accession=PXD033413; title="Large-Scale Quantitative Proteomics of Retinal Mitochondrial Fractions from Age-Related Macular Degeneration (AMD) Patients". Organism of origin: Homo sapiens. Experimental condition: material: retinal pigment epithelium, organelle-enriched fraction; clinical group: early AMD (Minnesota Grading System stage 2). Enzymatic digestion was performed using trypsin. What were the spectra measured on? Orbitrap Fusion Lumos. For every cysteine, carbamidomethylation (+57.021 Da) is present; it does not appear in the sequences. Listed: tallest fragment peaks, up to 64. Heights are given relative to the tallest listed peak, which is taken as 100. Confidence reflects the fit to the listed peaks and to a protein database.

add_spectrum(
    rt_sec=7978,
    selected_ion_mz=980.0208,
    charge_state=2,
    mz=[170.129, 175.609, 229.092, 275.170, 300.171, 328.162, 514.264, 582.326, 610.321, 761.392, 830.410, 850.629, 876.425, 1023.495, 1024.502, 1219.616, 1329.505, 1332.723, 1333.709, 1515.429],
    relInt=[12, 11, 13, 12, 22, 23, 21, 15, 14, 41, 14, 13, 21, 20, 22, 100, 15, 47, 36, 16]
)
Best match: ISVNNVLPVFDNLMQQK [0.90]
Chemical formula: C87H143N23O26S | Error: -1.3 ppm | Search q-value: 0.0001 | Protein's organism: Homo sapiens | Observed mass: 1958.027 Da
What each peak is: 1219.616: y10 | 1332.723: y11 | 761.392: y6 | 328.162: VNN internal | 1024.502: y8+i | 876.425: y7 | 1023.495: y8 | 610.321: y10(2+) | 229.092: NN internal | 275.170: y2